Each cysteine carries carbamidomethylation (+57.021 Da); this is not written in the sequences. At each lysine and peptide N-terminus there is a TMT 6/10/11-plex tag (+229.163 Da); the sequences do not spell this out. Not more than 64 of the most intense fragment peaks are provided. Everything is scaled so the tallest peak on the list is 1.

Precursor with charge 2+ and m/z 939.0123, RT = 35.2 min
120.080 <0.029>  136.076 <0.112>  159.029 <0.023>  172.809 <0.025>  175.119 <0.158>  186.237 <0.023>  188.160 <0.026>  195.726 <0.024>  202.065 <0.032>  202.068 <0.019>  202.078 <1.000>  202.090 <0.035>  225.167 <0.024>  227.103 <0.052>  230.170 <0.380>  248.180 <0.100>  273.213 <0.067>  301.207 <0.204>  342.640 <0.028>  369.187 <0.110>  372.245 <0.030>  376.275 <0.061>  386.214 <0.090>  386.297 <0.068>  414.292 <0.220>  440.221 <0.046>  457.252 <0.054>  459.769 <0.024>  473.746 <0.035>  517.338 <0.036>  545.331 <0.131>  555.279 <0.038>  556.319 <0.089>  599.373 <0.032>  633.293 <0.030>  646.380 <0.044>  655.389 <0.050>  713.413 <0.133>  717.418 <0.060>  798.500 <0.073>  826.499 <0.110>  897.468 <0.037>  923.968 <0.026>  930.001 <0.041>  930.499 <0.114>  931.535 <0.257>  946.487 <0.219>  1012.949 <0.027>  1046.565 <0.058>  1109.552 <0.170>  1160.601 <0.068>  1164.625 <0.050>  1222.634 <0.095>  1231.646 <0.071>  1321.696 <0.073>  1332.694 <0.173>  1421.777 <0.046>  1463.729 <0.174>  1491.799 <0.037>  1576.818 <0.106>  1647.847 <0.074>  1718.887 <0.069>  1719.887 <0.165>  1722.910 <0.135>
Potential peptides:
1. ALMTANDYIVVAPNR (confidence 99%)
Elemental formula: C80[13C]4H138N21[15N]O24S | Theoretical neutral mass: 1876.0080 Da | Error: +1.1 ppm | Matched intensity: 58% | Bonds covered: 13 of 14 | Observed mass: 1876.010 Da | Termini: one end was not made by the enzyme | Residues the ladder does not order: P13-N14
Identified fragments:
175.12 → y1 +R
386.21 → y3 +PN
457.25 → y4 +A
556.32 → y5 +V
655.39 → y6 +V
931.54 → y8 +YI
1046.57 → y9 +D
1160.60 → y10 +N
1231.65 → y11 +A
1332.69 → y12 +T
1463.73 → y13 +M
1576.82 → y14 +L
301.21 → b1 +A
414.29 → b2 +L
545.33 → b3 +M
646.38 → b4 +T
717.42 → b5 +A
946.49 → b7 +ND
1109.55 → b8 +Y
1222.63 → b9 +I
1321.70 → b10 +V
1491.80 → b12 +VA
369.19 → y3-NH3
440.22 → y4-NH3
273.21 → a1
386.30 → a2
517.34 → a3
930.00 → p-H2O++
930.50 → p-NH3++
136.08 → immonium Y
230.17 → cleaved tag

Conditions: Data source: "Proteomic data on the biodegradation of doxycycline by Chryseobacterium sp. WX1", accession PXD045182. The sample comes from Chryseobacterium sp. P567. Sample details: strain: WX1; material: cells; time: 24 h; medium: doxycycline degradation medium. Protease: trypsin. Fragmentation was carried out by HCD, with Orbitrap Exploris 480 as the instrument.